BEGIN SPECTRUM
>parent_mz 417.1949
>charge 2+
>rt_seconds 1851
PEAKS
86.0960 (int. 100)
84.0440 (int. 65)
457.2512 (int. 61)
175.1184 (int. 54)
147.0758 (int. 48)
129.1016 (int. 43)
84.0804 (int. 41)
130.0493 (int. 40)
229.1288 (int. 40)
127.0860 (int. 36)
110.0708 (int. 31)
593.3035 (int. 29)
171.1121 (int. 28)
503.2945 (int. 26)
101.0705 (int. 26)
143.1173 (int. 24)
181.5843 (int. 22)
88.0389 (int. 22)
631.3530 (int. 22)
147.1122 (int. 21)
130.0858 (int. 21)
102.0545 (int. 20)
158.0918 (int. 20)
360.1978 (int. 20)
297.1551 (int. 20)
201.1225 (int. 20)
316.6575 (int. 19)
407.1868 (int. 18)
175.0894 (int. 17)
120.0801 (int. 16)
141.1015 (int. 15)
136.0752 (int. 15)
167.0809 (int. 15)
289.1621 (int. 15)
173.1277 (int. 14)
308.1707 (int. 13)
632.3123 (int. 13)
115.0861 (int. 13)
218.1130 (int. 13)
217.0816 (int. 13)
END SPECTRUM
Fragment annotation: nothing assigned
Sequence: not identified

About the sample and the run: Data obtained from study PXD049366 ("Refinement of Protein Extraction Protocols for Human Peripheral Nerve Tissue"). Source organism: Homo sapiens. Recorded for this sample: material: sural nerve tissue, fresh frozen; extract: RIPA buffer then 8 M urea, Bullet Blender; dose: 10000 µg tissue. Peptides were produced with trypsin as the protease. Fragment spectra were generated by HCD and measured on Orbitrap Eclipse.